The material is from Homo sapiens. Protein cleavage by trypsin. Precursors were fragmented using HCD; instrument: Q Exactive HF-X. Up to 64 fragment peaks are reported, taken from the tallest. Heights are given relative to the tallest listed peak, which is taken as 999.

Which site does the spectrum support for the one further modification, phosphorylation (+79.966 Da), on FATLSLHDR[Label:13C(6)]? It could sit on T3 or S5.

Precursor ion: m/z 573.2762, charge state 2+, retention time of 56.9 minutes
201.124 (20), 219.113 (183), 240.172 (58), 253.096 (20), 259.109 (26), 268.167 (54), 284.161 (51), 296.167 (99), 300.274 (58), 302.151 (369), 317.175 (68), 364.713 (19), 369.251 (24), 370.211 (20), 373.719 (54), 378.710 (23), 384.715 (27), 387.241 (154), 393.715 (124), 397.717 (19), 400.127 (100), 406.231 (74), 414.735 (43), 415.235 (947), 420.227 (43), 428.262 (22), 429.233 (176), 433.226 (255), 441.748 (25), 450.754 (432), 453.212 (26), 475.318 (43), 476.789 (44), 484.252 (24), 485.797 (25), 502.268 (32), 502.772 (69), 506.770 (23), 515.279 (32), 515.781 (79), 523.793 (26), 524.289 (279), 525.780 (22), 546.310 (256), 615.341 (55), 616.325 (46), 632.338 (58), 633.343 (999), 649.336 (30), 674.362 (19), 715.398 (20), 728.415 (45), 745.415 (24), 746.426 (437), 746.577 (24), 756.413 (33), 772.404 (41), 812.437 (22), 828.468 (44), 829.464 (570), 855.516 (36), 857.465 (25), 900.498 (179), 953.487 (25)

The modification is placed on T3, which gives FAT[Phospho]LSLHDR[Label:13C(6)]. Checked against b3 at 400.127, y5 at 633.343 and y6 at 746.426: T3 fits, no fit for S5.

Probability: 0.99
Annotated peaks: 201.124 int(LS), 219.113 b2, 253.096 int(HD), 296.167 y2, 302.151 b3-H3PO4, 317.175 y5²⁺, 364.713 y6-H2O²⁺, 373.719 y6²⁺, 400.127 b3, 415.235 b4-H3PO4, 433.226 y3, 450.754 y8-H3PO4²⁺, 453.212 int(SLHD), 502.268 b5-H3PO4, 524.289 prec-H3PO4²⁺, 546.310 y4, 633.343 y5, 728.415 y6-H2O, 746.426 y6, 829.464 y7-H3PO4, 900.498 y8-H3PO4